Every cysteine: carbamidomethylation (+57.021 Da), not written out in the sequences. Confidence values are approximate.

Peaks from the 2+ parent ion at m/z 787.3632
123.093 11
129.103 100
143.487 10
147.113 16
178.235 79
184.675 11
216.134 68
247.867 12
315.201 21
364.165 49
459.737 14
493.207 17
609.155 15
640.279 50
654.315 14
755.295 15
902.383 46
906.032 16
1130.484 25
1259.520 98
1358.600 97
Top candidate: SKVEDLFDFEGCK (prob. 99%)
Formula: C69H104N16O24S; Theoretical neutral mass: 1572.7130 Da; Error: -0.7 ppm; Neutral mass: 1572.712 Da; Order taken from the database: S1-K2, D5-L6, G11-C12
Labelled peaks:
129.103,y1-18
147.113,y1
216.134,b2
315.201,b3
364.165,y3
493.207,y4
640.279,y5
755.295,y6
902.383,y7
1130.484,y9
1259.520,y10
1358.600,y11

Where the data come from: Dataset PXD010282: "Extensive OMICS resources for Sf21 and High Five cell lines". Organisms in this study: Spodoptera frugiperda and Trichoplusia ni. The sample: strain: High Five; material: cells; extract: tryptic peptides, high pH reversed-phase prefractionated; method: MaxQuant Andromeda peak list, HCD FTMS. The digestion used trypsin. Processing: isotope clusters collapsed and converted to charge 1; other peaks left as measured.